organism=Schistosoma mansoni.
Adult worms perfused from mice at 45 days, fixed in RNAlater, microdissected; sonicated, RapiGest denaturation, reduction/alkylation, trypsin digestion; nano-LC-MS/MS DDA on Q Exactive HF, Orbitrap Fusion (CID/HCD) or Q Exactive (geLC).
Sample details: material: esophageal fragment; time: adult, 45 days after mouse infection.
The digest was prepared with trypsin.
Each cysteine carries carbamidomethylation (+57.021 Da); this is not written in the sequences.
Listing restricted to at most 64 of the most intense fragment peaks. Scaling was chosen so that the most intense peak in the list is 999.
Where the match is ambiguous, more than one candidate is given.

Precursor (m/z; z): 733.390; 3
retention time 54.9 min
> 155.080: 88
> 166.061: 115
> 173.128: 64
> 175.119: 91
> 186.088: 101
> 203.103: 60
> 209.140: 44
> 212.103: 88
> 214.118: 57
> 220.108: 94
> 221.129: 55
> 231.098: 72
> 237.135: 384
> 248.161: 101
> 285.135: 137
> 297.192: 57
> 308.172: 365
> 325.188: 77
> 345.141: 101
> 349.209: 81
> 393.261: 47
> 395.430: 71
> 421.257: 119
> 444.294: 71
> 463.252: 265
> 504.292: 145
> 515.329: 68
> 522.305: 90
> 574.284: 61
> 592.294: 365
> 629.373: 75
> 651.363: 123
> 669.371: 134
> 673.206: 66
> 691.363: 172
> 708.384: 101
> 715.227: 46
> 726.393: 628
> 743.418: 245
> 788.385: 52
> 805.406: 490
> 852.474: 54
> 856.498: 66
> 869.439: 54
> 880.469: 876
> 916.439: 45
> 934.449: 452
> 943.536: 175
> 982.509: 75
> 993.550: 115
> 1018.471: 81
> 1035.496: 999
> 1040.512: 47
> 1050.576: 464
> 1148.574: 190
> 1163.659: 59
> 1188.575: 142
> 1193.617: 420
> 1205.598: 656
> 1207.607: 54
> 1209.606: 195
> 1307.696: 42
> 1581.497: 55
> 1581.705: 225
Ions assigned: {"y2+": 248.161, "y3+": 349.209, "y4+": 463.252, "y5+": 592.294, "y6+": 691.363, "y7+": 805.406, "y8+": 934.449, "y9+": 1035.496, "y10+": 1148.574, "y11+": 1205.598, "b2+": 237.135, "b3+": 308.172, "b4+": 421.257, "b5+": 522.305, "b6+": 669.371, "b7+": 726.393, "b9+": 880.469, "b10+": 993.550, "b11+": 1050.576, "b12+": 1163.659, "y5-H2O+": 574.284, "y7-NH3+": 788.385, "y8-H2O+": 916.439, "y9-NH3+": 1018.471, "y11-NH3+": 1188.575, "b5-H2O+": 504.292, "b6-H2O+": 651.363, "b7-H2O+": 708.384, "a2+": 209.140, "a4+": 393.261, "a9+": 852.474, "internal GP": 155.080, "internal TT": 203.103, "internal GPG": 212.103, "internal NV": 214.118, "internal TE": 231.098, "internal GPGL": 325.188, "internal TEN": 345.141}
Proposed peptide: VHAITFGPGLGLTENVENTTK
Match confidence: 99%
Not ruled out: none found
Explained intensity: 75%; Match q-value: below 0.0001; Order taken from the database: V1-H2, P8-G9, T20-K21